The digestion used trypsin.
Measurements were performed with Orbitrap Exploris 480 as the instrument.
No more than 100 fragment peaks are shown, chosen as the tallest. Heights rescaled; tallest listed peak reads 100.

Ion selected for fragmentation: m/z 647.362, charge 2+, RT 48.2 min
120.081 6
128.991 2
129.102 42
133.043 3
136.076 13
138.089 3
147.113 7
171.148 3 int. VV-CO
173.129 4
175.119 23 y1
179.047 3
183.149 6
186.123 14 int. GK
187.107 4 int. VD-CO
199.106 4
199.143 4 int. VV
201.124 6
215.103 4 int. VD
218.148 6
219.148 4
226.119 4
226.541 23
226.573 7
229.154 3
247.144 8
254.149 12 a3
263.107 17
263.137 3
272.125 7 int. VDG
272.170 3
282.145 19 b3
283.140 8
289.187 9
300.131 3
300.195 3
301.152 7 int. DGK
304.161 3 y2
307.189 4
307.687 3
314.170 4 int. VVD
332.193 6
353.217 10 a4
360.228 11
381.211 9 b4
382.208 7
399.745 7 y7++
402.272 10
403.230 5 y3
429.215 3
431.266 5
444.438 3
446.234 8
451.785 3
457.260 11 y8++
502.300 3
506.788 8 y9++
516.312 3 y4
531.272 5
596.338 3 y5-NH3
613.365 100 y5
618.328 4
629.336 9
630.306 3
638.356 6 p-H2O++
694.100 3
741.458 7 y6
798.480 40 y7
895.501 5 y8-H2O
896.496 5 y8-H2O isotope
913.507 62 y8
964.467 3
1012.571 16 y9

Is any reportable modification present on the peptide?
Modified: yes (cyclisation to pyroglutamate on the N-terminus).

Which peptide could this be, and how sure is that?
[-17.0265]-QAVVDGKPLVER
How sure: 99%

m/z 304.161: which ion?
The peak at m/z 304.161 is y2: the last 2 residues (ER), charge 1+.

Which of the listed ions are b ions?
b3 and b4.

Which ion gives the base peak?
Ion y5 is the peak at m/z 613.365: the last 5 residues (PLVER), charge 1+.

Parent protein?
Ion-translocating oxidoreductase complex subunit C (rnfC, A0ABX5QUL3), residues 269 to 280.